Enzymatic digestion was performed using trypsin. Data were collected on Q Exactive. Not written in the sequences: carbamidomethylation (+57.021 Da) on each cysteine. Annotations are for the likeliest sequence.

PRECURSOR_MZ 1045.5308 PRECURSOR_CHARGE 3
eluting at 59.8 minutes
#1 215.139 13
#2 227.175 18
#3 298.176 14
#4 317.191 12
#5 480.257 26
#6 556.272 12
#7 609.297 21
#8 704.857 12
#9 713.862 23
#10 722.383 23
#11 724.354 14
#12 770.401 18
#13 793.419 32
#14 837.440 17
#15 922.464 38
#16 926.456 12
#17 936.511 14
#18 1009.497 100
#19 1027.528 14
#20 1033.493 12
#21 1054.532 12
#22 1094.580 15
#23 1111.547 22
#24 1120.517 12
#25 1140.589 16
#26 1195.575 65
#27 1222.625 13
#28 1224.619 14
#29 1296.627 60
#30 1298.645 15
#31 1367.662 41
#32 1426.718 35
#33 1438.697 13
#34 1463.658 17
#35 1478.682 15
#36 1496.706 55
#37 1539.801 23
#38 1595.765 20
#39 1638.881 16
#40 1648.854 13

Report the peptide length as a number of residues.
Its length is 28 residues.

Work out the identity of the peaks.
- y3 +AAR, 317.191
- y4 +Y, 480.257
- y5 +E, 609.297
- y6 +L, 722.383
- y7 +A, 793.419
- y8 +E, 922.464
- y9 +S, 1009.497
- y10 +W, 1195.575
- y11 +T, 1296.627
- y12 +A, 1367.662
- y13 +E, 1496.706
- y14 +V, 1595.765
- b2 +LT, 215.139
- b10, 1140.589
- b13 +TGQ, 1426.718
- b13++, 713.862
- b14 +L, 1539.801
- b14++, 770.401
- b15 +V, 1638.881
- y13-H2O, 1478.682
- b3-H2O, 298.176
- b11-NH3, 1224.619
- b13-H2O++, 704.857
- b19-H2O++, 1054.532
- int(LI), 227.175

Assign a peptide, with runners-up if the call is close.
LTTPLIRDDDTGQLVEATWSEALEYAAR - 99%

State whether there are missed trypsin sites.
The sequence shows 1: after R7.